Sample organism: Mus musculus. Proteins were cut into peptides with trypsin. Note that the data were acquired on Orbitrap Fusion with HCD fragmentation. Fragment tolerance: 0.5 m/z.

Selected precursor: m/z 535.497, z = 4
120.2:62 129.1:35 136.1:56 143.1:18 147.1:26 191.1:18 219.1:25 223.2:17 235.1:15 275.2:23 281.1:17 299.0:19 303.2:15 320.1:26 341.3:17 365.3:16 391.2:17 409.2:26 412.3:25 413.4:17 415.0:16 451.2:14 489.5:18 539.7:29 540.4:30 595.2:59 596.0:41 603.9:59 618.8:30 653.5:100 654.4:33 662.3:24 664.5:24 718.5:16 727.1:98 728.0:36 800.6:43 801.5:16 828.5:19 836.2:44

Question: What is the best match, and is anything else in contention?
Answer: M[Oxidation]SAYAFFVQTC[Trioxidation]REEHKK (85%)

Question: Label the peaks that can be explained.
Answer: 120.2 -> Imm-F, 129.1 -> y1-H2O, 136.1 -> Imm-Y, 147.1 -> y1, 235.1 -> b2, 275.2 -> y2, 412.3 -> y3, 451.2 -> b4-H2O, 489.5 -> y7 2+, 539.7 -> y8 2+, 603.9 -> y9 2+, 653.5 -> y10 2+, 727.1 -> y11 2+, 800.6 -> y12 2+, 836.2 -> y13 2+

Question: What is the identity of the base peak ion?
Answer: The peak at m/z 653.5 comes from y10 2+, that is, the last 10 residues (VQTCREEHKK), charge 2+.